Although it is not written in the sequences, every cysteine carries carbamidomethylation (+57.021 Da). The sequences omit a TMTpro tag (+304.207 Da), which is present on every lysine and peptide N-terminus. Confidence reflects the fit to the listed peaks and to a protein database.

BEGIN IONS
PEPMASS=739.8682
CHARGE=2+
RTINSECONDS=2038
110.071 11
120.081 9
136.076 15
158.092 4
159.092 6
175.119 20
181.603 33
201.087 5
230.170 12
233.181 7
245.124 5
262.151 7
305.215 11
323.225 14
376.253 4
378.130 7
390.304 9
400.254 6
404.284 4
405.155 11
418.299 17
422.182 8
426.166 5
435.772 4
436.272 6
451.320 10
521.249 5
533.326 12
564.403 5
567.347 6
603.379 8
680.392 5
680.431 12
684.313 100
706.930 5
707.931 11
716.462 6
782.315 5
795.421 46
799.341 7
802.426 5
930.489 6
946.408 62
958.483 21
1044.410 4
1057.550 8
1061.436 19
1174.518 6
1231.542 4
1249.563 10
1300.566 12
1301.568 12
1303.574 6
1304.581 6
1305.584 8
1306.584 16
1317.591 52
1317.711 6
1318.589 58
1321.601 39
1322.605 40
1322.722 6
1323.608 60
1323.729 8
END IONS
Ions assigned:
- y1, 175.12
- y2, 262.15
- y3, 422.18
- y4, 521.25
- y5, 684.31
- y6, 799.34
- y7, 946.41
- y8, 1061.44
- b1, 418.30
- b2, 533.33
- b3, 680.39
- b4, 795.42
- b5, 958.48
- b6, 1057.55
- y1-NH3, 158.09
- y2-NH3, 245.12
- y3-NH3, 405.16
- y6-NH3, 782.32
- y8-NH3, 1044.41
- a1, 390.30
- a5, 930.49
- internal-DFD, 378.13
- internal-FDY, 426.17
- imm(F), 120.08
- imm(Y), 136.08
- tag ion, 305.22
Proposed peptide: LDFDYVCSR (near certain, 99%)
PTMs: only the fixed ones; Theoretical neutral mass: 1477.7196 Da; Share of listed intensity explained: 45%; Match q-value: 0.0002; Peptide ends: one end was not made by the enzyme; Order not shown by the fragments: none

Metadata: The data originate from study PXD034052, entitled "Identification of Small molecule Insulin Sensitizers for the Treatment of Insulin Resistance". Sample: Mus musculus. Recorded for this sample: multiplex: pooled TMTpro-16plex channels of mixed experimental conditions. The digesting enzyme was trypsin. For these measurements the instrument was Orbitrap Eclipse and fragmentation was done by HCD.